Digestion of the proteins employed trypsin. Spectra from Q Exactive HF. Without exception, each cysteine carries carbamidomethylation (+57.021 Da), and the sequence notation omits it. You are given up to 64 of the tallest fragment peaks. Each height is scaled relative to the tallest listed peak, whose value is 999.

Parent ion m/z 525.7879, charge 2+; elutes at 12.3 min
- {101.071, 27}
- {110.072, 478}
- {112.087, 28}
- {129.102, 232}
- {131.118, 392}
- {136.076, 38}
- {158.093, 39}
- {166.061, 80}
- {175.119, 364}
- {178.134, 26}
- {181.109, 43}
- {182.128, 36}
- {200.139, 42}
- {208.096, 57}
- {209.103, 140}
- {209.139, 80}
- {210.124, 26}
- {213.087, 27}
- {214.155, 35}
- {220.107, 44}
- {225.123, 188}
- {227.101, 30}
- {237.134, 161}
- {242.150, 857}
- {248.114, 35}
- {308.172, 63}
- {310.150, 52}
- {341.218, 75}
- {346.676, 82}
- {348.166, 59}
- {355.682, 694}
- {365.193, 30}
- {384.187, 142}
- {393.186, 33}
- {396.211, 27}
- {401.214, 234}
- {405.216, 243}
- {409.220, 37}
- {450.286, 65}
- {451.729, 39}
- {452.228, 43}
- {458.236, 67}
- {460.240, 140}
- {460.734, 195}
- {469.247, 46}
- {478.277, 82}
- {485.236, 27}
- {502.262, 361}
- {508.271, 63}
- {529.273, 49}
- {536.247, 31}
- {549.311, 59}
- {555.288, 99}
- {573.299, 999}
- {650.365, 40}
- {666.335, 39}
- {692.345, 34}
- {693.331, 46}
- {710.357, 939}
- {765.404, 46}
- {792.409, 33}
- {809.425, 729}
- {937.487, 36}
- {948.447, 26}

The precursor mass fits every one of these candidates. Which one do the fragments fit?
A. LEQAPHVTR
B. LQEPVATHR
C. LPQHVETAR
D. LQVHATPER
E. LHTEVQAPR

Answer: D
b and y ions with a match: 3 for A, 6 for B, 3 for C, 15 for D and 3 for E.

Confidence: 99%
Assignments:
- y5, 573.299
- y6, 710.357
- b2, 242.150
- y7, 809.425
- y6++, 355.682
- H immonium, 110.072
- y1, 175.119
- y4, 502.262
- y7++, 405.216
- y3, 401.214
- y8-NH3++, 460.734
- b2-NH3, 225.123
- internal VH, 237.134
- y3-NH3, 384.187
- internal HA, 209.103
- y8-H2O++, 460.240
- y5-H2O, 555.288
- y6-H2O++, 346.676
- b4, 478.277
- internal VH-CO, 209.139
- b3, 341.218
- a4, 450.286
- internal VHA, 308.172
- b5, 549.311
- internal HAT, 310.150
- y8++, 469.247
- y6-NH3, 693.331
- internal HA-CO, 181.109
- b6, 650.365
- y1-NH3, 158.093
- internal VHAT, 409.220
- y8, 937.487
- a2, 214.155
- y6-H2O, 692.345
- internal QVH, 365.193
- internal PE, 227.101
- R-NH3 immonium, 112.087
- y7-H2O++, 396.211
- Q immonium, 101.071
- y4-NH3, 485.236